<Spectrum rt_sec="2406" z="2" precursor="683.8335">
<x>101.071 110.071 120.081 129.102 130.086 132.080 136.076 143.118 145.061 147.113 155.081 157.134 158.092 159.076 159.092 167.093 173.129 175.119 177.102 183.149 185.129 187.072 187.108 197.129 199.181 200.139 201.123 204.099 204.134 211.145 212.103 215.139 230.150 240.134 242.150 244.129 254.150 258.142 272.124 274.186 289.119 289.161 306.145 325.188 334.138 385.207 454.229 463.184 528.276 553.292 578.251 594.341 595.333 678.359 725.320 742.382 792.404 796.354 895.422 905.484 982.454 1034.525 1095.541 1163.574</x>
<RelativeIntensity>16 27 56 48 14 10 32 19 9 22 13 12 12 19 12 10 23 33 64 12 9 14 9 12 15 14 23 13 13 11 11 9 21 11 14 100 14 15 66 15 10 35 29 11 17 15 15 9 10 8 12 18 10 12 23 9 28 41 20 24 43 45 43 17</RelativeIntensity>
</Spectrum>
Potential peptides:
1. [Carbamidomethyl]-DVLSVAFSSDNR (0.35)
2. D[Carbamidomethyl]VLSVAFSSDNR (0.35)
The doubt is over which residue is modified.
Peak labels (first sequence): imm(F) = 120.081; a1 = 145.061; y1-NH3 = 158.092; y1 = 175.119; internal SVA-H2O = 240.134; a2 = 244.129; internal SVA = 258.142; b2 = 272.124; y2 = 289.161; internal AFS = 306.145; b3 = 385.207; b4-H2O = 454.229; b5-H2O = 553.292; y5 = 578.251; y6 = 725.320; y7 = 796.354; y8 = 895.422; y9 = 982.454; y10 = 1095.541

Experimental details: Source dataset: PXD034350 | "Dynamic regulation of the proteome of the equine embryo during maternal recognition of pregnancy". Species: Equus caballus. Experimental condition: material: embryo (conceptus). The peptides result from digestion with trypsin. Acquired on Q Exactive HF with HCD.